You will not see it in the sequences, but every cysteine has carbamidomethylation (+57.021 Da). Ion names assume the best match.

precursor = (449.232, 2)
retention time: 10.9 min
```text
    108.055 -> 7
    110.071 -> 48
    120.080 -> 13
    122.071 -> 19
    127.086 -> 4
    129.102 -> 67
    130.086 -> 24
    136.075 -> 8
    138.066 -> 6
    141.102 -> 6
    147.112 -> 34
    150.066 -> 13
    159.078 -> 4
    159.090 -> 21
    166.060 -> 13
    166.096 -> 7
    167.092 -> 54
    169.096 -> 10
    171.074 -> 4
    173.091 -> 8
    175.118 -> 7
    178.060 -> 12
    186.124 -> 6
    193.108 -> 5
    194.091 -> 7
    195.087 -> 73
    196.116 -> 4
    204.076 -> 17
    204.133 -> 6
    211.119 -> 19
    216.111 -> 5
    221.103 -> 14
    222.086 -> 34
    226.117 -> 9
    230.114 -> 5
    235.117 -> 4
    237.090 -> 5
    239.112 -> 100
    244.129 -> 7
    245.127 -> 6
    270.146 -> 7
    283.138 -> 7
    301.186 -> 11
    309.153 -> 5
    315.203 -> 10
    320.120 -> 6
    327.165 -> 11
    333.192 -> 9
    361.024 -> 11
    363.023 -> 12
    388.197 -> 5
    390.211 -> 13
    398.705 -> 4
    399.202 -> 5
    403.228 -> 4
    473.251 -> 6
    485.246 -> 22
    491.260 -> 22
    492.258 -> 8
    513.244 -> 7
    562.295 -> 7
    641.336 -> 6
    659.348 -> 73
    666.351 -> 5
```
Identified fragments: 147.112 -> y1; 333.192 -> y2; 390.211 -> y3; 491.260 -> y4; 562.295 -> y5; 659.348 -> y6; 398.705 -> y7^2+; 239.112 -> b2; 283.138 -> b6^2+; 129.102 -> y1-H2O; 130.086 -> y1-NH3; 473.251 -> y4-H2O; 641.336 -> y6-H2O; 221.103 -> b2-H2O; 211.119 -> a2; 141.102 -> PA-CO internal; 169.096 -> PA internal; 173.091 -> AT internal; 230.114 -> ATG internal; 235.117 -> HP internal; 270.146 -> PAT internal; 327.165 -> PATG internal; 513.244 -> PATGW internal; 110.071 -> imm H; 159.090 -> imm W
Possible peptides:
  THPATGWK [99%]
Mods: none | Monoisotopic mass: 896.4505 Da | Backbone bonds with an ion: 7 of 7 | Order taken from the database: none

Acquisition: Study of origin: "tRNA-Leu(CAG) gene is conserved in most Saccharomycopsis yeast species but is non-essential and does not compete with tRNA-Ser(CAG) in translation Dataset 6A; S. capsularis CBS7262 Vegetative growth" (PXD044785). Source organism: Saccharomycopsis capsularis. Sample details: strain: CBS7262; material: cells; time: vegetative growth, 3 days; medium: YPD agar. Digested with trypsin. These are HCD spectra acquired on Q Exactive.